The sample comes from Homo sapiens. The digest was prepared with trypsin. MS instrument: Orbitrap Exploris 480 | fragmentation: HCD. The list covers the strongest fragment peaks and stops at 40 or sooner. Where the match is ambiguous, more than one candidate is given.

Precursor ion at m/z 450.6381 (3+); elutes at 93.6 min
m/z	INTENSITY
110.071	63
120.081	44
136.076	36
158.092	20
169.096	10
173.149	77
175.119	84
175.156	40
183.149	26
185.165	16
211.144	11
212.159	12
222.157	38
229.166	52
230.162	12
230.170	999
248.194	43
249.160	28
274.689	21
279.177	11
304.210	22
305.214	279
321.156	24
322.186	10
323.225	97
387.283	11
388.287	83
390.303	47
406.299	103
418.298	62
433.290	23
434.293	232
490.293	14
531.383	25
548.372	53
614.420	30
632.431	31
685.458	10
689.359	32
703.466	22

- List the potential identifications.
  [TMTpro]-IITAVPK[TMTpro]
ID confidence: 0.95

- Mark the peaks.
  y2²⁺ at 274.689, whole tag at 305.214, a1 at 390.303, b1 at 418.298, y1-NH3 at 434.293, b2 at 531.383, y2 at 548.372, b3-H2O at 614.420, b3 at 632.431, b4-H2O at 685.458, b4 at 703.466

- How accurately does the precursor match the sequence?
  The theoretical value, m/z 450.6386, yields a relative error of -1.1 ppm.